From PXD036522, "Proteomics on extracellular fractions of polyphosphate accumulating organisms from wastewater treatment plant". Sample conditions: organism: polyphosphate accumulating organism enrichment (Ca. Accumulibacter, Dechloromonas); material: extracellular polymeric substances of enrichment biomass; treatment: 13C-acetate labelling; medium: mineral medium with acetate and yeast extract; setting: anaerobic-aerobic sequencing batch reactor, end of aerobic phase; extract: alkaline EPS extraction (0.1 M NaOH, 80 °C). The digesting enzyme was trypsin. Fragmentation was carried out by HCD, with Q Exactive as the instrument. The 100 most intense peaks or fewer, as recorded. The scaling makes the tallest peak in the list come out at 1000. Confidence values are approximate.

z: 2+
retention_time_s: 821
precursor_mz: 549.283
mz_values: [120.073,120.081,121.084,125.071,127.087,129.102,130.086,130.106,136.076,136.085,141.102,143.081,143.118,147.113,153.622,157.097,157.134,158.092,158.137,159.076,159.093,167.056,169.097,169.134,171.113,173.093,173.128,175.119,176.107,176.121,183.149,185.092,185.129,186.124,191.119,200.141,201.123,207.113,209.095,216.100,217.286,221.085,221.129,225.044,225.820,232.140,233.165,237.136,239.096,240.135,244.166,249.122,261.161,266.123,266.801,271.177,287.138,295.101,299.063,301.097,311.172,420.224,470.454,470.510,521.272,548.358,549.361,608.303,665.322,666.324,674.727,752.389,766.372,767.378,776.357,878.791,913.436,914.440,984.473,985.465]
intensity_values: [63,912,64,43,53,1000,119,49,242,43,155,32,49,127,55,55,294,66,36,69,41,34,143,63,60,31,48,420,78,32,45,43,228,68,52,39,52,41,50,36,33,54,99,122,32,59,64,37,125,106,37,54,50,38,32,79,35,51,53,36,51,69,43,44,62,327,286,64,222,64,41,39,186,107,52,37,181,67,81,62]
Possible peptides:
1) IAFTGSTSTGR: 99%
PTMs: none | Chemical formula: C46H76N14O17 | Calculated monoisotopic mass: 1096.5513 Da | Share of listed intensity explained: 38% | Cleavages seen: 9 of 10 | Residues the ladder does not order: S8-T9
Fragment assignments: {"175.119": "y1", "232.140": "y2", "420.224": "y4", "521.272": "y5", "608.303": "y6", "665.322": "y7", "766.372": "y8", "913.436": "y9", "984.473": "y10", "185.129": "b2", "158.092": "y1-NH3", "157.134": "a2", "120.081": "immonium F", "121.084": "immonium F M+1", "158.137": "a2 M+1", "176.121": "y1 M+1", "666.324": "y7 M+1", "767.378": "y8 M+1", "914.440": "y9 M+1"}